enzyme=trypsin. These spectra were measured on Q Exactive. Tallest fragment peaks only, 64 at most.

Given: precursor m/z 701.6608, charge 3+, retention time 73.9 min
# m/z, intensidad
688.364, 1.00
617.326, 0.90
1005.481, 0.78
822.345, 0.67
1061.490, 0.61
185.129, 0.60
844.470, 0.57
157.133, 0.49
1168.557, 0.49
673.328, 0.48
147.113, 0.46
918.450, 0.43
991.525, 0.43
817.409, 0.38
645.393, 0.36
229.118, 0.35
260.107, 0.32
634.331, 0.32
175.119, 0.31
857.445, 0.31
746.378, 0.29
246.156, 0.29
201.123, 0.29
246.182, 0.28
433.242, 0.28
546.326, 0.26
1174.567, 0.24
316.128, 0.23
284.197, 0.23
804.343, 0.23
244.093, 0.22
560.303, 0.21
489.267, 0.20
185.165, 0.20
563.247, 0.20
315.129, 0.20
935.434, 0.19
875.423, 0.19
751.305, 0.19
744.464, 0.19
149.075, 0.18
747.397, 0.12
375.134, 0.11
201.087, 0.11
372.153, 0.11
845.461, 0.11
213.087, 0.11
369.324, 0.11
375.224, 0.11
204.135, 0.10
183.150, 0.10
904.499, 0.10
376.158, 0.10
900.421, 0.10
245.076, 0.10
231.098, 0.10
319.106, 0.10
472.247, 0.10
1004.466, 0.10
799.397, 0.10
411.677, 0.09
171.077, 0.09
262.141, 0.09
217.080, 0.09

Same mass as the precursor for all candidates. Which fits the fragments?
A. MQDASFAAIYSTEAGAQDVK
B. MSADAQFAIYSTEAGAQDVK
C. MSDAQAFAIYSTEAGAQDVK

A: MQDASFAAIYSTEAGAQDVK. Count of matched b and y ions: 15 for A, 13 for B and 13 for C.

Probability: 99%
Peak assignments:
ion	m/z
y1	147.113
EA internal	201.087
TE-H2O internal	213.087
TE internal	231.098
QD internal	244.093
y2	246.182
b2	260.107
QDA internal	315.129
GAQD internal	372.153
b3	375.134
y4	489.267
y5	560.303
y6	617.326
y7	688.364
b7	751.305
y8-H2O	799.397
b8-H2O	804.343
y8	817.409
b8	822.345
y9	918.450
b9	935.434
y10	1005.481
y11	1168.557
Apparently also in the isolation window: ALVAADEDQTVSC[Carbamidomethyl]VVLTGAGK [z=3] - b2 185.129, y2 204.135, b3 284.197, y5 433.242, y6 546.326, y7 645.393, y8 744.464, y9 904.499, y10 991.525